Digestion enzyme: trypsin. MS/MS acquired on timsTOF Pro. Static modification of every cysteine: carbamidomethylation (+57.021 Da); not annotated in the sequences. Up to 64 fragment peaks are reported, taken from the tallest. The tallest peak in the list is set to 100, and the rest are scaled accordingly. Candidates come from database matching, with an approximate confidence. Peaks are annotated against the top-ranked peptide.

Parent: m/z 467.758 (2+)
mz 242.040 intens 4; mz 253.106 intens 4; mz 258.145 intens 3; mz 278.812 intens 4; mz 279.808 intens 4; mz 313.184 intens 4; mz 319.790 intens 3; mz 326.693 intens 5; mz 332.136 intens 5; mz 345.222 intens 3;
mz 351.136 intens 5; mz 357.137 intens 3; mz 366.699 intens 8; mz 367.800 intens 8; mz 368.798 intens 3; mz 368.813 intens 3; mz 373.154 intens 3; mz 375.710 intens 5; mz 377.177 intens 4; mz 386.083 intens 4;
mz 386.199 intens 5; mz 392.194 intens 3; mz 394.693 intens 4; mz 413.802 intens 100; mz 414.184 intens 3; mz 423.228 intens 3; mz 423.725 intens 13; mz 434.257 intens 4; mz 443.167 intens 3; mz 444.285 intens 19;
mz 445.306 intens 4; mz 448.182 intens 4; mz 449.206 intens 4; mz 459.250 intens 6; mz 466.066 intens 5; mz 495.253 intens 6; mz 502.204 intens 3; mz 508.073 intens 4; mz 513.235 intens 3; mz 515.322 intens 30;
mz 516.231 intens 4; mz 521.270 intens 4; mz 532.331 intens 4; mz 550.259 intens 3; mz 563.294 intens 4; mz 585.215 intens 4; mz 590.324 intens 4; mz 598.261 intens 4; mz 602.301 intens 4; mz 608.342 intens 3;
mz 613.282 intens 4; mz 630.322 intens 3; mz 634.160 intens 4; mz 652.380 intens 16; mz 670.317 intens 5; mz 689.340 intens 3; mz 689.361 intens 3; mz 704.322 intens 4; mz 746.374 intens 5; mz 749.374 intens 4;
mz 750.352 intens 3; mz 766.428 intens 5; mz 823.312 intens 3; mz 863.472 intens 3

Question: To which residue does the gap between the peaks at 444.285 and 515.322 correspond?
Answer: The spacing of 71.037 matches alanine (A), whose residue mass is 71.037.

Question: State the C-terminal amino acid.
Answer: Arginine (R)

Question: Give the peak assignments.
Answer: 515.32 y5 | 444.29 y4 | 652.38 y6 | 423.73 y8-NH3(2+) | 459.25 p-NH3(2+) | 326.69 y6(2+) | 766.43 y7 | 689.36 b7 | 345.22 y3 | 863.47 y8

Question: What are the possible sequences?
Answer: APNHAVVAR
Conf.: 99%
Could also be: none in contention

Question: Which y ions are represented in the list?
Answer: y3, y4, y5, y6, y7 and y8.